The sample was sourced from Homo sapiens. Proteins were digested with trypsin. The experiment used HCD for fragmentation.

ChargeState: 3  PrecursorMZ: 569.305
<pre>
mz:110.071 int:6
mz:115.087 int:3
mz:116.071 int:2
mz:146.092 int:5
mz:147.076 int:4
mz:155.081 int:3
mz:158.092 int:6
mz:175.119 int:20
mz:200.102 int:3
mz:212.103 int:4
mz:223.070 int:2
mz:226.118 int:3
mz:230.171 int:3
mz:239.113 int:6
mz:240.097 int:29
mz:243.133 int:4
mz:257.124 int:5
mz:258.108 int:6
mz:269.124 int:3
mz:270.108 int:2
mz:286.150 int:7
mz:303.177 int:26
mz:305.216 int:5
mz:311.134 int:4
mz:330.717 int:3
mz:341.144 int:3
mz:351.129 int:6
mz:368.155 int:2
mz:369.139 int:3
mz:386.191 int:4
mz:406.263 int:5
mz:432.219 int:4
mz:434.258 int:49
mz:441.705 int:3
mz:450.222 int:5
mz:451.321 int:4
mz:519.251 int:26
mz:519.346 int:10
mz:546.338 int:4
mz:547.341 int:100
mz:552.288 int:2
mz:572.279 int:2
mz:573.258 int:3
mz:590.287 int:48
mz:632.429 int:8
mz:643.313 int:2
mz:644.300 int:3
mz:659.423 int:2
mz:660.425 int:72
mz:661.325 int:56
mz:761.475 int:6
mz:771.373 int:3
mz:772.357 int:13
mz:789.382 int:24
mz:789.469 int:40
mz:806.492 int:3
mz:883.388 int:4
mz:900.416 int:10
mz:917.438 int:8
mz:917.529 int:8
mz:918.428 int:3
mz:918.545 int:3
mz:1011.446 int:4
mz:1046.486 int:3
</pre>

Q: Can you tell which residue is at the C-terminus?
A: R, that is, arginine.

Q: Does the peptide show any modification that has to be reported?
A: Reportable modification: yes; a TMTpro tag on the N-terminus.

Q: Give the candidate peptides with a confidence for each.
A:
  [TMTpro]-ELLEQQAASEQR 0.99

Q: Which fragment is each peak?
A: 158.092: y1-NH3; 175.119: y1; 200.102: int. QA; 240.097: int. EQ-H2O; 243.133: int. LE; 257.124: int. QQ; 258.108: int. EQ; 286.150: y2-NH3; 303.177: y2; 305.216: intact tag; 386.191: y7-H2O++; 406.263: a1; 432.219: y3; 434.258: b1; 450.222: y8-H2O++; 519.251: y4; 519.346: a2; 547.341: b2; 572.279: y5-H2O; 573.258: y5-NH3; 590.287: y5; 632.429: a3; 643.313: y6-H2O; 644.300: y6-NH3; 660.425: b3; 661.325: y6; 761.475: a4; 771.373: y7-H2O; 772.357: y7-NH3; 789.382: y7; 789.469: b4; 900.416: y8-NH3; 917.438: y8; 917.529: b5; 1046.486: y9

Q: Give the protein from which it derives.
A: Pleckstrin homology-like domain family B member 3 (PHLDB3, Q6NSJ2), residues 160 to 171.

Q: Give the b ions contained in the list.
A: b1, b2, b3, b4 and b5.